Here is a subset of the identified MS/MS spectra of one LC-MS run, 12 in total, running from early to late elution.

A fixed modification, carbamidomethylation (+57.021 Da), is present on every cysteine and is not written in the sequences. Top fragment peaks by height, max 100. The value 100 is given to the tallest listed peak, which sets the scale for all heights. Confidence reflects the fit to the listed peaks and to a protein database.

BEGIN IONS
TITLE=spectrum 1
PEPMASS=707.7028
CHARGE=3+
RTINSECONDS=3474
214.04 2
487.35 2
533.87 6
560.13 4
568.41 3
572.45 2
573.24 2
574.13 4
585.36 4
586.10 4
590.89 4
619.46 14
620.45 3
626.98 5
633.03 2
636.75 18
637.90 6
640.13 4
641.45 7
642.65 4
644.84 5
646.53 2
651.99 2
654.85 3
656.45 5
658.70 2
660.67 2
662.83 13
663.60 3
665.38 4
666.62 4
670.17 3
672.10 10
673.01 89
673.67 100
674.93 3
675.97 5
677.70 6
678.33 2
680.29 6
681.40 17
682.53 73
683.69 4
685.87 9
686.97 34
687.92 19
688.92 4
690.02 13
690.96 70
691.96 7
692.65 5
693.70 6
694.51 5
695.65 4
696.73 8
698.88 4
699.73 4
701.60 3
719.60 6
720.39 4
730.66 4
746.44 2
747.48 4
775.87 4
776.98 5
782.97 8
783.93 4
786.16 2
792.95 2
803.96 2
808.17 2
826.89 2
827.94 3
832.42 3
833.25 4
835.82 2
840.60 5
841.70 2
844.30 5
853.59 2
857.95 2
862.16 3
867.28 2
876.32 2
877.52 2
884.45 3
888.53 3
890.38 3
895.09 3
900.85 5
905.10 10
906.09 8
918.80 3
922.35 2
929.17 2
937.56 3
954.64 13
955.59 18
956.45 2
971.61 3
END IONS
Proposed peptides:
* NVVEELLSGNPHIEKESAR - highly likely, 90%
PTMs: none
Formula: C90H149N27O32
Calculated monoisotopic mass: 2120.0862 Da
Neutral mass: 2120.087 Da
Explained peaks: y11++ at 619.46, y17++ at 954.64, y12++ at 662.83, y16++ at 905.10, b8 at 884.45, y7 at 832.42, b2 at 214.04

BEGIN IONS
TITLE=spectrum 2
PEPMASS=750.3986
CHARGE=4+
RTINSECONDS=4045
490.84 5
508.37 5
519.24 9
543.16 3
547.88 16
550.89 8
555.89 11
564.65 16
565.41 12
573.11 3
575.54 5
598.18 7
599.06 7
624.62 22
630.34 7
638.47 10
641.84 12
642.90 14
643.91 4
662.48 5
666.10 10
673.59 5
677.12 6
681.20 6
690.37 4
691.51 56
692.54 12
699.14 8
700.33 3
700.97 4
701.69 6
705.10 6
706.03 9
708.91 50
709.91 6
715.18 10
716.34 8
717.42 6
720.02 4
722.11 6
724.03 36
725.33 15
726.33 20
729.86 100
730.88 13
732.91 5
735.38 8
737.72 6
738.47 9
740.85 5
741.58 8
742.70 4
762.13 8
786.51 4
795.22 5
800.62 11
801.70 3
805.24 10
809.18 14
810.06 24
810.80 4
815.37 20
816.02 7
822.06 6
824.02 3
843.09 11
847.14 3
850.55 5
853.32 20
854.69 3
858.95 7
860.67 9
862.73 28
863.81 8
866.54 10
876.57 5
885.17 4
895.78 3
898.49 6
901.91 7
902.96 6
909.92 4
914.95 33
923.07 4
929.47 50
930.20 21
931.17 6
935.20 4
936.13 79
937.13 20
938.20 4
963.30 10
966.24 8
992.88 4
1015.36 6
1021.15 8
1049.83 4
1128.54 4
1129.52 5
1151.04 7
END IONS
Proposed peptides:
* SRTQLISDGGIFDQVVSTGGGGHVQLLTR - almost certain, 99%
PTMs: none
Formula: C128H212N40O43
Calculated monoisotopic mass: 2997.5632 Da
Neutral mass: 2997.565 Da
Explained peaks: y18++ at 936.13, y14++ at 691.51, y17++ at 862.73, y18+++ at 624.62, y11++ at 547.88, y13++ at 641.84, b15-H2O++ at 800.62, y25+++ at 843.09, b12++ at 638.47, y16++ or y24+++ at 805.24, y7 at 866.54, y5 at 630.34, b7 at 786.51, b11 at 1128.54

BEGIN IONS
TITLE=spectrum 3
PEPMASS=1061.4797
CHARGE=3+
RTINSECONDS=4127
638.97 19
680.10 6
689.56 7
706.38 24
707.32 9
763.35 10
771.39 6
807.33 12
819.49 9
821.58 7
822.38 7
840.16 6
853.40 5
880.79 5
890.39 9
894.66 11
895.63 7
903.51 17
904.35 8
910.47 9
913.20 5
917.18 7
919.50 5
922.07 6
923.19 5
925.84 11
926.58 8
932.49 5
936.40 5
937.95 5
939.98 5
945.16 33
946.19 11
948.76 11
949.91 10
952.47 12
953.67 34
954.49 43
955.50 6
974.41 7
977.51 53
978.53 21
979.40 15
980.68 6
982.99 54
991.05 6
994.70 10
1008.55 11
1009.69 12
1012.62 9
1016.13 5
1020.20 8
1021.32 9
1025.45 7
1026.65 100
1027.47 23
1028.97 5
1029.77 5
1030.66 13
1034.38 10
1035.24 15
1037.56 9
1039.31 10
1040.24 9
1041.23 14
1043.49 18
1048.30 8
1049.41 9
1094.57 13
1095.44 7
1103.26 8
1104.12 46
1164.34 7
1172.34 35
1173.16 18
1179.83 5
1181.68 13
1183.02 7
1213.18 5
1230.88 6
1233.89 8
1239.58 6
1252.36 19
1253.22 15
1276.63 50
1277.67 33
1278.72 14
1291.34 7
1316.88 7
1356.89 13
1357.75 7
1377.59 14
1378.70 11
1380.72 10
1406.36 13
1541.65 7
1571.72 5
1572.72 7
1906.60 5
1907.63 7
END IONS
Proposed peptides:
* M[+15.9949]DCQECPEGYRVTYTPMAPGSYLISIK - almost certain, 99%
PTMs: oxidation on M1
Formula: C137H212N34O45S4
Calculated monoisotopic mass: 3181.4229 Da
Neutral mass: 3181.417 Da
Explained peaks: y9 at 977.51, y12 at 1276.63, y21++ at 1172.34, b15++ at 953.67, y12 isotope at 1277.67, y19+++ at 706.38, y9 isotope at 978.53, y12++ at 638.97, y22++ at 1252.36, b14++ at 903.51, y13 at 1377.59, y18++ at 1030.66, b18-H2O++ at 1094.57, y13 isotope at 1378.70, y24++ at 1380.72, y26+++ at 1012.62, b8-H2O or y10 at 1048.30, y23++ at 1316.88, y13++ at 689.56, b15 isotope at 1907.63, b12 at 1541.65, b6 at 840.16, b5 at 680.10, b15 at 1906.60

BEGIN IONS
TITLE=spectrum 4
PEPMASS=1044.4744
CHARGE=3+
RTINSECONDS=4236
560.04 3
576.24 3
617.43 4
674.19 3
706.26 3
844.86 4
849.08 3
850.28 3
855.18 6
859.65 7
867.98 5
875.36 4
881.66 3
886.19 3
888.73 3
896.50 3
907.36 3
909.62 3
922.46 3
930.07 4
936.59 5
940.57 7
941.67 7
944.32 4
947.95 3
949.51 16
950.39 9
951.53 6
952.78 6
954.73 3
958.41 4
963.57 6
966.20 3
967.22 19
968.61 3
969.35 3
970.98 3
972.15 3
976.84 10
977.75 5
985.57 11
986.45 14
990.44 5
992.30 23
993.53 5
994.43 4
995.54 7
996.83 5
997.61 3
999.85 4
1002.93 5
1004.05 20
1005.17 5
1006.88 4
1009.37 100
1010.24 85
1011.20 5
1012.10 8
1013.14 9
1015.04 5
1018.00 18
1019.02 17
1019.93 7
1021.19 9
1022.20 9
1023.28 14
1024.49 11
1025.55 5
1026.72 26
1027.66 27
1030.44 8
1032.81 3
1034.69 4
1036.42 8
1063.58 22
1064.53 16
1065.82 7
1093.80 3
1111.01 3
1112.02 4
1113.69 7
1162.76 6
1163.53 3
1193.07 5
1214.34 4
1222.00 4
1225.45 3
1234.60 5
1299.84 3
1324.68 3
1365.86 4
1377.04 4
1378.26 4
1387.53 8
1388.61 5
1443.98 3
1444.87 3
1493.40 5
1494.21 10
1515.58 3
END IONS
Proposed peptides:
* IGLSNFDCGTCQACQGEAVNPYCAVLVK - highly likely, 90%
PTMs: only the fixed ones
Formula: C131H207N37O44S4
Calculated monoisotopic mass: 3130.3980 Da
Neutral mass: 3130.401 Da
Explained peaks: y9 at 1063.58, y9 isotope at 1064.53, y8 at 949.51, b18++ at 985.57, y8 isotope at 950.39, b25++ at 1387.53, y10 at 1162.76, b8 at 907.36, b11 at 1225.45

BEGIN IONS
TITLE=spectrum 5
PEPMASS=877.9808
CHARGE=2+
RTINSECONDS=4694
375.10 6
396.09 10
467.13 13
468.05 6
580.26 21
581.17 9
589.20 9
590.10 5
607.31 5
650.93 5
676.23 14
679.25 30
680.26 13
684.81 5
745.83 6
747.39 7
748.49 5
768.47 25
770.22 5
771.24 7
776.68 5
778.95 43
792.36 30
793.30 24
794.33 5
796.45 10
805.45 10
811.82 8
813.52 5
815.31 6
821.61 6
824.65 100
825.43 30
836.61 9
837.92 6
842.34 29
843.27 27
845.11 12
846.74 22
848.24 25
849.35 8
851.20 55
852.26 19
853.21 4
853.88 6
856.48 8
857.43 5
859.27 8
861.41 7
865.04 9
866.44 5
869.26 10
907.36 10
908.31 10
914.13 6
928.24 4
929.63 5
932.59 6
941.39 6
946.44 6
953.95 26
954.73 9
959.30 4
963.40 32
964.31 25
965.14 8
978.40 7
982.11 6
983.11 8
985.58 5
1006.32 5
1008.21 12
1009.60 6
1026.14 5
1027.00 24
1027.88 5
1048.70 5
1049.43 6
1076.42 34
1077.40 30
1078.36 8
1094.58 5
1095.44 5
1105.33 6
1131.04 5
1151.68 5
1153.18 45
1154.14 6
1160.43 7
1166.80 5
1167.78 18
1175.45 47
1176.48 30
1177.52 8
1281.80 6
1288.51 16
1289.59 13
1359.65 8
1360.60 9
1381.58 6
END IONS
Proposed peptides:
* GPLKAGEQRAGSEVISR - highly likely, 90%
PTMs: none
Formula: C73H127N25O25
Calculated monoisotopic mass: 1753.9435 Da
Neutral mass: 1753.947 Da
Explained peaks: y12 at 1288.51, b5 at 467.13, y12 isotope at 1289.59, b4 at 396.09, precursor-H2O++ at 869.26, y13 at 1359.65, y7 at 747.39, y3 at 375.10, b13 at 1281.80, b11-NH3 at 1048.70

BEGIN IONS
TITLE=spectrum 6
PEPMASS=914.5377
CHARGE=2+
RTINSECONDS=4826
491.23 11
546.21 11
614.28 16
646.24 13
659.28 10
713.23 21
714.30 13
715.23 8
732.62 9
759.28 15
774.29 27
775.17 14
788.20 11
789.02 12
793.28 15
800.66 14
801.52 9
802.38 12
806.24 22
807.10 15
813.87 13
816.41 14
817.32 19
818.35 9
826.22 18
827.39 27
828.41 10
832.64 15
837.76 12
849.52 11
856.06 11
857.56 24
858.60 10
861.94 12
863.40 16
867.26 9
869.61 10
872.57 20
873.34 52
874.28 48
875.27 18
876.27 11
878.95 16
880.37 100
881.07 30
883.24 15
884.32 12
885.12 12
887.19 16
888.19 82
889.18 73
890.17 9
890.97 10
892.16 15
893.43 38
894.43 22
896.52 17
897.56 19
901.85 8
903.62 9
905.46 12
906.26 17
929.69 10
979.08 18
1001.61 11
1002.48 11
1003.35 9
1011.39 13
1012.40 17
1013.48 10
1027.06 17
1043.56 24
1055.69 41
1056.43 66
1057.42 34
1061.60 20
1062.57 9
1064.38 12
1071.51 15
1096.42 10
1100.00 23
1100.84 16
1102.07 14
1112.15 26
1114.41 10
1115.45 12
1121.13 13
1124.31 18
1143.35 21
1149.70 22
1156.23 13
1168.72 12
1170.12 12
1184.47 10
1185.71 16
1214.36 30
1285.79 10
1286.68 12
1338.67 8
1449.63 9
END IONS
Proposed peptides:
* TNITLANVIRQLGSLSK - highly likely, 90%
PTMs: none
Formula: C79H142N24O25
Calculated monoisotopic mass: 1827.0578 Da
Neutral mass: 1827.061 Da
Explained peaks: y8 at 888.19, y11 at 1214.36, b6 at 614.28, precursor-H2O++ at 905.46, y5 at 491.23, b10 at 1096.42

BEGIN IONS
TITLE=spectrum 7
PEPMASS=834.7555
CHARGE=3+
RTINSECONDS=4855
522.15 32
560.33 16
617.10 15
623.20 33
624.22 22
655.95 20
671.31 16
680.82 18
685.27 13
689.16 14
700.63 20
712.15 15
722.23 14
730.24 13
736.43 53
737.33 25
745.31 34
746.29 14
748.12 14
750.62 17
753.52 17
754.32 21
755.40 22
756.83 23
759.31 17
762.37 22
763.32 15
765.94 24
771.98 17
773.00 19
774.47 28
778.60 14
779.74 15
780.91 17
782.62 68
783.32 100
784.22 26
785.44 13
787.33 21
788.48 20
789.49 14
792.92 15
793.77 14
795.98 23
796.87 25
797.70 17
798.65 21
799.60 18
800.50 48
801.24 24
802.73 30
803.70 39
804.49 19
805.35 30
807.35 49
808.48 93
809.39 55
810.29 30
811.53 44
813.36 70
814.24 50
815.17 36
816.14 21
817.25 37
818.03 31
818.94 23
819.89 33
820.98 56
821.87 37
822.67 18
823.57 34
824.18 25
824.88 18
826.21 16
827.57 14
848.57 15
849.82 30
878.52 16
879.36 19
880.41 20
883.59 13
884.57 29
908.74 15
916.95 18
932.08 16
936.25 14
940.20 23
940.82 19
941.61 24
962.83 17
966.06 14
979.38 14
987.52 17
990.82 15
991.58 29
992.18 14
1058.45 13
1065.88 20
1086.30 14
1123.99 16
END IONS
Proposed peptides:
* LRSQALDAFDGADYTAAITFLDK - almost certain, 99%
PTMs: none
Formula: C112H172N28O37
Calculated monoisotopic mass: 2501.2438 Da
Neutral mass: 2501.245 Da
Explained peaks: b15++ at 813.36, y6 at 736.43, y7 at 807.35, y5 at 623.20, y4 at 522.15, y6 isotope at 737.33, b14++ at 762.37, b13++ at 680.82, y8 at 878.52, b16++ at 848.57, y9 at 979.38

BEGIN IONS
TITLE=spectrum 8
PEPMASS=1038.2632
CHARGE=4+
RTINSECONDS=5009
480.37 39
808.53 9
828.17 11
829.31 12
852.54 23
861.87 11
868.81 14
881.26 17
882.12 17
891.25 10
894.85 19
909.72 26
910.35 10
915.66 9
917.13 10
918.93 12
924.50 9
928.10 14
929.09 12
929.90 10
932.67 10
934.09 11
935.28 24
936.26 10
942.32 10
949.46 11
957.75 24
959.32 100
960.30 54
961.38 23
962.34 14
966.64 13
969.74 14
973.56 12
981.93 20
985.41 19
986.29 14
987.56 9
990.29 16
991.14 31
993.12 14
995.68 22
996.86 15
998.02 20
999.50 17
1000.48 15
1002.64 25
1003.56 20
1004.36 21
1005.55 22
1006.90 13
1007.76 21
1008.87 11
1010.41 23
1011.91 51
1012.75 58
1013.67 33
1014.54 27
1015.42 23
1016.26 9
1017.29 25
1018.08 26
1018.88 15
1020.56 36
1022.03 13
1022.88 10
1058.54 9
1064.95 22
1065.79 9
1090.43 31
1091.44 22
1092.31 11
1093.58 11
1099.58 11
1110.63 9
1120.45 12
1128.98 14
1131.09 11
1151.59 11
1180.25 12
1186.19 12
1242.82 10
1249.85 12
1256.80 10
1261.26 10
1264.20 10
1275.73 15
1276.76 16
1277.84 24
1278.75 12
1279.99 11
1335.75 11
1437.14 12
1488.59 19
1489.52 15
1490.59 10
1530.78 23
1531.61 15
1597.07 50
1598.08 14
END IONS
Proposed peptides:
* TQLEQLYQWAQVKPNSNQVNLASCCVMPPDLTAFAK - highly likely, 90%
PTMs: only the fixed ones
Formula: C182H285N49O56S3
Calculated monoisotopic mass: 4149.0122 Da
Neutral mass: 4149.024 Da
Explained peaks: y9 at 959.32, y9 isotope at 960.30, y9++ at 480.37, y10 at 1090.43, b22++ at 1277.84, b26++ at 1530.78, y10 isotope at 1091.44, b8 at 1004.36, b12 at 1488.59, b12 isotope at 1489.52

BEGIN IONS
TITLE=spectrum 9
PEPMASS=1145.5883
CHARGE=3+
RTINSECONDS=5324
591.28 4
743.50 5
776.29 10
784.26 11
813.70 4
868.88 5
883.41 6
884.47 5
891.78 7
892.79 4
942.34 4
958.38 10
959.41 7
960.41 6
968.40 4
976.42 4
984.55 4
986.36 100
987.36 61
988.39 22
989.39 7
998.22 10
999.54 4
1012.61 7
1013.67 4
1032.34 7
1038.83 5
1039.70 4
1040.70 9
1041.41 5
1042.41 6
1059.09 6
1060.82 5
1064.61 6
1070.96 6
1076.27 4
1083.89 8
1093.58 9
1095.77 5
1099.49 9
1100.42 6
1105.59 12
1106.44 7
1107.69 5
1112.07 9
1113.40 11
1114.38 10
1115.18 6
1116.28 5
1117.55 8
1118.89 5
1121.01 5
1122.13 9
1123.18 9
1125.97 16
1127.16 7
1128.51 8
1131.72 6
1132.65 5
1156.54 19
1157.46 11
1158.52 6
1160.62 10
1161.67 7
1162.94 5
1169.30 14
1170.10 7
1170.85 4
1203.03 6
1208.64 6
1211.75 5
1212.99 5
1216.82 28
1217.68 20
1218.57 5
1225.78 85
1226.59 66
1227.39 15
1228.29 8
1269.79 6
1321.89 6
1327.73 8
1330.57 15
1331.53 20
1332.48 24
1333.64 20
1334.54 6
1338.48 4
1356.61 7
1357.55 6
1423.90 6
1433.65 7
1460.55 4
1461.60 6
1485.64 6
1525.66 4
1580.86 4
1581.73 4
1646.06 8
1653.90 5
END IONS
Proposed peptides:
* ALDRNGDGVVDIGELQQGLQSLGIPLGQDAEEK - highly likely, 90%
PTMs: none
Formula: C145H240N42O54
Calculated monoisotopic mass: 3433.7325 Da
Neutral mass: 3433.743 Da
Explained peaks: y9 at 986.36, y9 isotope at 987.36, y11 at 1156.54, b26++ at 1330.57, y21++ at 1105.59, y11 isotope at 1157.46, y7 at 776.29, y10 at 1099.49, y32+++ at 1122.13, b21++ at 1083.89, y19++ at 1012.61, y13 at 1356.61, y13 isotope at 1357.55, y10 isotope at 1100.42, y9-H2O at 968.40, y5 at 591.28

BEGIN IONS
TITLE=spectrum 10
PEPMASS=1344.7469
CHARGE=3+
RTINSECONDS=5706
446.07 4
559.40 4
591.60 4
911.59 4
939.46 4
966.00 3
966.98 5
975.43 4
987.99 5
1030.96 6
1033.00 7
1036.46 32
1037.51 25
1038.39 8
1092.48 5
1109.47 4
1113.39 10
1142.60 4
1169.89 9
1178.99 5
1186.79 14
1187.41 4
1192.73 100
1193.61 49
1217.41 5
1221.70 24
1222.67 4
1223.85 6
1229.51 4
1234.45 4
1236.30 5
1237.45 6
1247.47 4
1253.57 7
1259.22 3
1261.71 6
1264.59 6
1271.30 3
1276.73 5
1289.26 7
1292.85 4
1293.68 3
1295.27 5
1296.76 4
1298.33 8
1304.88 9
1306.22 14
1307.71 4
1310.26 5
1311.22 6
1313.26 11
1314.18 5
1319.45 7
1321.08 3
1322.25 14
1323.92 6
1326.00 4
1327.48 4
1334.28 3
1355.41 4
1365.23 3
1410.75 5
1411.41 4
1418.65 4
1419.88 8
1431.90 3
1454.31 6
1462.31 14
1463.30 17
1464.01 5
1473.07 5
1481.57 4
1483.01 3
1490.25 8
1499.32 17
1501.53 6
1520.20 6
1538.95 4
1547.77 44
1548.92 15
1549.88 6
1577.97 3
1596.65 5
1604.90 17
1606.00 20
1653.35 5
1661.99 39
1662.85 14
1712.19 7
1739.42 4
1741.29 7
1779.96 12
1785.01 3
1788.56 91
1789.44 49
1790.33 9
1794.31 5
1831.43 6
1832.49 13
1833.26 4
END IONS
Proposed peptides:
* LGSLSPGVLDGLSQLQELYLQNNDLKSLPPGLLLPTTK - highly likely, 90%
PTMs: none
Formula: C182H303N45O57
Calculated monoisotopic mass: 4031.2194 Da
Neutral mass: 4031.219 Da
Explained peaks: y33+++ at 1192.73, y10 at 1036.46, y10 isotope at 1037.51, y34+++ at 1221.70, y29++ at 1604.90, y26++ at 1462.31, a18 at 1779.96, y20++ at 1113.39, y21++ at 1169.89, b28-NH3++ or b28-H2O++ at 1490.25, b15-H2O at 1419.88, y23++ at 1298.33, b14-NH3 at 1307.71, y32++ at 1739.42, y5 at 559.40

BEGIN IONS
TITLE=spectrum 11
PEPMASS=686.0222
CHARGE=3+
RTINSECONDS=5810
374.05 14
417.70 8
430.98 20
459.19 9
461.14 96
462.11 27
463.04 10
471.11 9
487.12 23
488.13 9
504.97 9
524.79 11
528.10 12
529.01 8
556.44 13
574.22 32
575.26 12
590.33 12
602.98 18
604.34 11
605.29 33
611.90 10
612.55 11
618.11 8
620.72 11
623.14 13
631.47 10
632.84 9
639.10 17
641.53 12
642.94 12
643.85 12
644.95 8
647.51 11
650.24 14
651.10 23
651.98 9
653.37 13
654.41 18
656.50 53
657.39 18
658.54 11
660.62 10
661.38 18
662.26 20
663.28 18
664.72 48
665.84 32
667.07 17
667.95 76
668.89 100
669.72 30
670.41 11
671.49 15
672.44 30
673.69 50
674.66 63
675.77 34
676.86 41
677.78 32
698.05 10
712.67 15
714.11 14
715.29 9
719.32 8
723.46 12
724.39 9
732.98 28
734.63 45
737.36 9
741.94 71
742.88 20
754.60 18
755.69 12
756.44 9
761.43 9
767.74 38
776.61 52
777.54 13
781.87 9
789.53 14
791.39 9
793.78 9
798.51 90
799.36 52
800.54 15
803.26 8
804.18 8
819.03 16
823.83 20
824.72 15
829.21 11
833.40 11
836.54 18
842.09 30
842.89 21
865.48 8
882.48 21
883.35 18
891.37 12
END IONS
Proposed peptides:
* EDFLSSDVLDTFILSVQK - highly likely, 90%
PTMs: none
Formula: C93H146N20O32
Calculated monoisotopic mass: 2055.0412 Da
Neutral mass: 2055.045 Da
Explained peaks: y4 at 461.14, b14++ at 798.51, b13++ at 741.94, y14++ at 776.61, y5 at 574.22, b15++ at 842.09, y13++ or b13-H2O++ at 732.98, y4 isotope at 462.11, y5 isotope at 575.26, b11++ at 611.90

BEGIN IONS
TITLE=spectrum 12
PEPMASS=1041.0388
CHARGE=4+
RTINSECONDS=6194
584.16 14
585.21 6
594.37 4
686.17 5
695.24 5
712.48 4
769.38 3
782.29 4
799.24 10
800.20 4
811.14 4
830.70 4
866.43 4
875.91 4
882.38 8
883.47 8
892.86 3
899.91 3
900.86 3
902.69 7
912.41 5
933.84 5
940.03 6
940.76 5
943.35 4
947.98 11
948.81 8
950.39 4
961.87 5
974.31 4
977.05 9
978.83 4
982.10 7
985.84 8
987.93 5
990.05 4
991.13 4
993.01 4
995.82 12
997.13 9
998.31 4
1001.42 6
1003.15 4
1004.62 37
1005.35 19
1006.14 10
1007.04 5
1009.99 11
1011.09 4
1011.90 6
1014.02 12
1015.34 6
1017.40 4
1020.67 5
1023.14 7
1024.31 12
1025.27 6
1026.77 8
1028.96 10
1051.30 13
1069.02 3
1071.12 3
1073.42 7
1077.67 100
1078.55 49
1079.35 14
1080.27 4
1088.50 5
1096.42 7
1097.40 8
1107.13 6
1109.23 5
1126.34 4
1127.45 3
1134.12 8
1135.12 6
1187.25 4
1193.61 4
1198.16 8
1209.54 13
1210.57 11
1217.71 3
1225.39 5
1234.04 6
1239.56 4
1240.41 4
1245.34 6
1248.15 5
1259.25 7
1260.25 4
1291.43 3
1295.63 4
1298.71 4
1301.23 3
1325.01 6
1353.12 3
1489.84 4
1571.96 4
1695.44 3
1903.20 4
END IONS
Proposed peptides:
* DVLVTQLLDVLNNEEAQLPDPAIEDQGQEYVQPILNK - highly likely, 90%
PTMs: none
Formula: C183H294N46O64
Calculated monoisotopic mass: 4160.1165 Da
Neutral mass: 4160.126 Da
Explained peaks: y19++ at 1077.67, b18++ at 1004.62, y5 at 584.16, b11 at 1209.54, b18-H2O++ or b18-NH3++ at 995.82, b11 isotope at 1210.57, b17++ at 947.98, y18++ at 1028.96, y21++ at 1198.16, b8 at 882.38, y20++ at 1134.12, b10 at 1096.42, y5 isotope at 585.21, y8 at 974.31, b7 at 769.38

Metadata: Protein cleavage by trypsin. Fragmentation method: CID. Fragment m/z values are accurate only to about 0.5.